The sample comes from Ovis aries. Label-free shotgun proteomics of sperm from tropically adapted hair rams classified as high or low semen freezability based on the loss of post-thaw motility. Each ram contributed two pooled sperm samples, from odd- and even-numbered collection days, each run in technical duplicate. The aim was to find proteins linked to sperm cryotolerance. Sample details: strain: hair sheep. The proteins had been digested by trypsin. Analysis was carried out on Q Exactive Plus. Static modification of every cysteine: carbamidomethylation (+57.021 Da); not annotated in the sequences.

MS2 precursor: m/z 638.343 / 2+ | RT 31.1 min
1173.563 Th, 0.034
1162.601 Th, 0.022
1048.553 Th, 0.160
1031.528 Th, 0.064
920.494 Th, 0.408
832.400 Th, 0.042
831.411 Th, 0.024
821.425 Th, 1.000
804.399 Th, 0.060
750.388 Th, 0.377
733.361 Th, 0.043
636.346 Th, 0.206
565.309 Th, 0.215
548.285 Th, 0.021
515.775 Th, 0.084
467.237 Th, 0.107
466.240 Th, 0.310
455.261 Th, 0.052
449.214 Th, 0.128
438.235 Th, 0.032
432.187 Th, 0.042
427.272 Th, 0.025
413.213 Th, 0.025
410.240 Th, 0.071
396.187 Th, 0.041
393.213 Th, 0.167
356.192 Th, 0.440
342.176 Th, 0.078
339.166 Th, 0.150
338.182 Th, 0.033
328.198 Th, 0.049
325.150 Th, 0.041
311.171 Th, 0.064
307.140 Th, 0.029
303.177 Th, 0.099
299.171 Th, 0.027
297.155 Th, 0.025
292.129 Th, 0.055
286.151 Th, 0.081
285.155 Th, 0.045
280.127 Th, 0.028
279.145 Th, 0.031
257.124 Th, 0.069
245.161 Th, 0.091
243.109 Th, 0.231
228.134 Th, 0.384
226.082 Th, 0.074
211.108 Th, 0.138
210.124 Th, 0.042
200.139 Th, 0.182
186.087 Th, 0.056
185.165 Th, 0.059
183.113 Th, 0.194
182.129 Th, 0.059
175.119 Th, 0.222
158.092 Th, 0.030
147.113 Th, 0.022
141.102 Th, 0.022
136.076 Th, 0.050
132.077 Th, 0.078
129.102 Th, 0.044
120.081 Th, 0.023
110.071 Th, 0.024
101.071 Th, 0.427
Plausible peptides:
  LNQVANAVYQR | 99%
Modifications: none
Formula: C55H90N18O17
Observed mass: 1274.671 Da
Peak annotations: y7 = 821.425, b3 = 356.192, immonium Q = 101.071, y8 = 920.494, b2 = 228.134, y6 = 750.388, y3 = 466.240, int. NQ = 243.109, y1 = 175.119, y4 = 565.309, y5 = 636.346, a2 = 200.139, y9 = 1048.553, b3-NH3 = 339.166, b2-NH3 = 211.108, y3-NH3 = 449.214, y2 = 303.177, y2-NH3 = 286.151, int. NQV = 342.176, int. ANA = 257.124, y9-NH3 = 1031.528, y7-NH3 = 804.399, int. AN = 186.087, int. YQ = 292.129, b4 = 455.261, immonium Y = 136.076, a3 = 328.198, int. VAN = 285.155, y6-NH3 = 733.361, b2-H2O = 210.124, b3-H2O = 338.182, b4-NH3 = 438.235, y1-NH3 = 158.092, int. QVA = 299.171, int. NQVA = 413.213, y10 = 1162.601, y4-NH3 = 548.285